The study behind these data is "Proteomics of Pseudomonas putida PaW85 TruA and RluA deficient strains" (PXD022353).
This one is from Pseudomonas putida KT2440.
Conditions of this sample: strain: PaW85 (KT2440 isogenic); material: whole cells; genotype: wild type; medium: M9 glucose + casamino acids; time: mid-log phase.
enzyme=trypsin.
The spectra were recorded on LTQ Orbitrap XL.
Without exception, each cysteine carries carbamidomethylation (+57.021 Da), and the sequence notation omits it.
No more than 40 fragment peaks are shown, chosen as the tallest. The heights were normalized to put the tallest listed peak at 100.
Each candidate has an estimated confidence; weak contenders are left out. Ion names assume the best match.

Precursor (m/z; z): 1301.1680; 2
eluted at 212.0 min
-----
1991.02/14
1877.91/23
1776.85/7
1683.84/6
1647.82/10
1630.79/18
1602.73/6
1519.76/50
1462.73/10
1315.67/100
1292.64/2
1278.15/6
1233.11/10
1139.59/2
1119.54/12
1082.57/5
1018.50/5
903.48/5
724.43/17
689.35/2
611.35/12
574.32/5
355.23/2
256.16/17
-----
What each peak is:
574.32 y5
689.35 y6
903.48 y8
1018.50 y9
1119.54 y10
1315.67 y12
1462.73 y13
1519.76 y14
1647.82 y15
1776.85 y16
1877.91 y17
1991.02 y18
256.16 b3
355.23 b4
611.35 b6
724.43 b7
1082.57 b10
1139.59 b11
1630.79 y15-NH3
1292.64 precursor-NH3²⁺
Best hit: AALVQQLTEQGFPVTDLTDNELAK - high
PTMs: none; Chemical formula: C114H185N29O40; Monoisotopic mass: 2600.3334 Da; Mass error: -4.6 ppm; Intensity explained: 92%; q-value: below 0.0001; Organism: Pseudomonas putida